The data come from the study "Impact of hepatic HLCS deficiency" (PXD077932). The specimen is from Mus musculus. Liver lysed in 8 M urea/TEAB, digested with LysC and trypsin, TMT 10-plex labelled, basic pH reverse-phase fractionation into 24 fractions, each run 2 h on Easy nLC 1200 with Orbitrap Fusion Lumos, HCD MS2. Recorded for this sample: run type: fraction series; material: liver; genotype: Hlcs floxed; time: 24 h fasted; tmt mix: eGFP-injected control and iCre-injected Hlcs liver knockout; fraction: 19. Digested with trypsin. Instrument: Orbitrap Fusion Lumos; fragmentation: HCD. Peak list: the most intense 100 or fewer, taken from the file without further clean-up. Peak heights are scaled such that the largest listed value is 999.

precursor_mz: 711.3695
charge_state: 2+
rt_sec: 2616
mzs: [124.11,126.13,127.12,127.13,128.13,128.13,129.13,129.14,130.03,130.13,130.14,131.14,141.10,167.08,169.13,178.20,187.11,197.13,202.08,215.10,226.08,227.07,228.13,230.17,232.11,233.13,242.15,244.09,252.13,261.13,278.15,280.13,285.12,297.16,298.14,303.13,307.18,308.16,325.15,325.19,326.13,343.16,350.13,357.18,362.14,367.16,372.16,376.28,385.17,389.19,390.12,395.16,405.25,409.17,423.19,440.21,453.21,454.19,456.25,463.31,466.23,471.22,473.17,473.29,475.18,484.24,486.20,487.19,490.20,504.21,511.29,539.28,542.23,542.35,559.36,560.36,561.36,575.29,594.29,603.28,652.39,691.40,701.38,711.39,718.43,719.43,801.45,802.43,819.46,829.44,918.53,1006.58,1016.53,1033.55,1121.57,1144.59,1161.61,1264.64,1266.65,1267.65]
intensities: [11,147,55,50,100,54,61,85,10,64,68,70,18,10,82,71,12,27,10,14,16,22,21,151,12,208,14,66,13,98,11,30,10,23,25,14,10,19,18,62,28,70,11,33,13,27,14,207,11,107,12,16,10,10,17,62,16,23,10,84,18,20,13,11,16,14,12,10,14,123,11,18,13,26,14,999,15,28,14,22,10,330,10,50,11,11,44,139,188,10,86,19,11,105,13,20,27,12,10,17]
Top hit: M[+15.9949]LQDVQMPSK[+229.1629] [99%]
Elemental formula: C57[13C]4H105N14[15N]O19S2
Explained intensity: 82%
Backbone bonds with an ion: 8 of 9
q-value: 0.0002
Protein: Dipeptidyl peptidase 4 (Dpp4, P28843)
Identified fragments: reporter (126.13) | reporter (127.12) | reporter (127.13) | reporter (128.13) | reporter (128.13) | reporter (129.13) | reporter (129.14) | reporter (130.13) | reporter (130.14) | reporter (131.14) | int. DV-CO (187.11) | b2-CH4SO (197.13) | int. DV (215.10) | int. VQ (228.13) | cleaved tag (230.17) | a2 (233.13) | int. LQ (242.15) | int. QD (244.09) | b2 (261.13) | b3-CH4SO (325.19) | int. QDV (343.16) | int. LQD (357.18) | b3-NH3 (372.16) | y1 (376.28) | b3 (389.19) | b4-CH4SO (440.21) | int. LQDV (456.25) | y2 (463.31) | int. QDVQ (471.22) | b4-H2O (486.20) | b4-NH3 (487.19) | b4 (504.21) | b5-CH4SO (539.28) | y3-H2O (542.35) | y3 (560.36) | y3 isotope (561.36) | a5 (575.29) | b5 (603.28) | y4 (691.40) | y5-H2O (801.45) | y5-NH3 (802.43) | y5 (819.46) | y6 (918.53) | y7-NH3 (1016.53) | y7 (1033.55) | y8-NH3 (1144.59) | y8 (1161.61)